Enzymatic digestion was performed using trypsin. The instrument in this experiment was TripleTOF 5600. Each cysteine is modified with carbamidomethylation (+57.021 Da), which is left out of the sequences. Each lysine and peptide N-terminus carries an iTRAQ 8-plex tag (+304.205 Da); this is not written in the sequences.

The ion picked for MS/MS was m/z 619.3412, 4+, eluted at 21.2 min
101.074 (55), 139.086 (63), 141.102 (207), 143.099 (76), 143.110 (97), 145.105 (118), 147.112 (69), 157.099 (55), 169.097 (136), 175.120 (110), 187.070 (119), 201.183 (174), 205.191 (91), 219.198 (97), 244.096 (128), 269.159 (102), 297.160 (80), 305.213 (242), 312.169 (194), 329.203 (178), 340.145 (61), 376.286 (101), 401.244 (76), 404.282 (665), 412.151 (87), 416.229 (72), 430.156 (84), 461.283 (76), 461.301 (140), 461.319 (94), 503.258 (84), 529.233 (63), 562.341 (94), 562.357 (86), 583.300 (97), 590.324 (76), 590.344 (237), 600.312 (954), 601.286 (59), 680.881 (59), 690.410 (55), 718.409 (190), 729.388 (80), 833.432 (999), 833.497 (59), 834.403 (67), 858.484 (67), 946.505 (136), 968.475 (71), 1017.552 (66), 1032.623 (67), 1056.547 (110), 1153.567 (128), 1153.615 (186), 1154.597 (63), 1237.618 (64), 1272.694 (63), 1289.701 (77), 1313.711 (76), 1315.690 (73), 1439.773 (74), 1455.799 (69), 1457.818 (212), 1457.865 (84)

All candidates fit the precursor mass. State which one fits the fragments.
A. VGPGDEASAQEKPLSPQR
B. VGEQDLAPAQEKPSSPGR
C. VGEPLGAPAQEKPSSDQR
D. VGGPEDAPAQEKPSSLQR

The answer is B. Ion types: b and y; matched: 4 for A, 16 for B, 4 for C and 4 for D.

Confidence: high
Explained peaks:
833.432  b5
600.312  y6
404.282  b1
305.213  whole tag
590.344  b3
1457.818  y11
141.102  internal-AP-CO
312.169  y3-NH3
718.409  b4
461.301  b2
946.505  b6
169.097  internal-AP
244.096  internal-QD
187.070  internal-GE
175.120  y1
376.286  a1
562.357  a3
430.156  internal-GEQD
503.258  y5
1289.701  y9
1313.711  b10
1439.773  y11-H2O
416.229  y4
1032.623  y7
1017.552  b7
1272.694  y9-NH3
680.881  y10(2+)
690.410  a4